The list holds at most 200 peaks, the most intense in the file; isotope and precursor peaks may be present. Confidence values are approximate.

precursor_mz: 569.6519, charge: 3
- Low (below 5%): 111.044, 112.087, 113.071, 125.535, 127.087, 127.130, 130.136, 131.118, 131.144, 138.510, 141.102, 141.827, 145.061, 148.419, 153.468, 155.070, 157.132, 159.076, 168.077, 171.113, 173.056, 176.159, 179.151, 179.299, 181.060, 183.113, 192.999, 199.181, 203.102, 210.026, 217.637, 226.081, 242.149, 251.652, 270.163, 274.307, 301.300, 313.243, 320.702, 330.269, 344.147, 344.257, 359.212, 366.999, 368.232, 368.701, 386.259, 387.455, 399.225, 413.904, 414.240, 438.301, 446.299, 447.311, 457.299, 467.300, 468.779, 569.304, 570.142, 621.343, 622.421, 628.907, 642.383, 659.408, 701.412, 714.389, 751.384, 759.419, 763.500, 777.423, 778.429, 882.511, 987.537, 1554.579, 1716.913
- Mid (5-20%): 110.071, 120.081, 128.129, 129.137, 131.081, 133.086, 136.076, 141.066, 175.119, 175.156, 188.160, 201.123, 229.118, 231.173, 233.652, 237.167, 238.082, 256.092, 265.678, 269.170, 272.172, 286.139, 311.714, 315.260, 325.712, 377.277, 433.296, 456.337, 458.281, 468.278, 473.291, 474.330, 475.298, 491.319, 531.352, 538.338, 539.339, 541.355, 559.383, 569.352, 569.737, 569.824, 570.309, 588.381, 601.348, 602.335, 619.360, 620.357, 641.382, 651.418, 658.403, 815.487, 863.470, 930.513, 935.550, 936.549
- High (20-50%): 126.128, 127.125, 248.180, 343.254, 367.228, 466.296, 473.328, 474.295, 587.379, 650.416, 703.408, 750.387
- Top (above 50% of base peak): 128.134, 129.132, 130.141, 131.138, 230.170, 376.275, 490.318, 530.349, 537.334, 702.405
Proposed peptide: [+229.1629]-IMIDLDGTENK[+229.1629]
Match confidence: confident
Modifications: a TMT 6/10/11-plex tag on the N-terminus and a TMT 6/10/11-plex tag on K11; Calculated monoisotopic mass: 1705.9326 Da; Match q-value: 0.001; Precursor neutral mass: 1705.934 Da; Order not fixed by the main ion series: none
Identified fragments: 376.275 = y1 | 490.318 = y2 | 619.360 = y3 | 777.423 = y5 | 343.254 = b1 | 474.295 = b2 | 587.379 = b3 | 702.405 = b4 | 815.487 = b5 | 930.513 = b6 | 987.537 = b7 | 473.291 = y2-NH3 | 601.348 = y3-H2O | 602.335 = y3-NH3 | 759.419 = y5-H2O | 315.260 = a1 | 446.299 = a2 | 559.383 = a3 | 286.139 = LDG internal | 344.147 = DLD internal | 230.170 = intact tag | 126.128 = reporter ion | 127.125 = reporter ion | 127.130 = reporter ion | 128.129 = reporter ion | 128.134 = reporter ion | 129.132 = reporter ion | 129.137 = reporter ion | 130.136 = reporter ion | 130.141 = reporter ion | 131.138 = reporter ion | 131.144 = reporter ion | 231.173 = intact tag+i | 344.257 = b1+i | 377.277 = y1+i | 475.298 = b2+i | 491.319 = y2+i | 588.381 = b3+i | 703.408 = b4+i
Probable second peptide in the scan: [+229.1629]-HVAILGDLQGPK[+229.1629] (3+, m/z 569.35): 466.296 = b2 | 473.328 = y2 | 530.349 = y3 | 537.334 = b3 | 650.416 = b4 | 658.403 = y4 | 763.500 = b5 | 935.550 = b7

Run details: Protease for the digest: trypsin.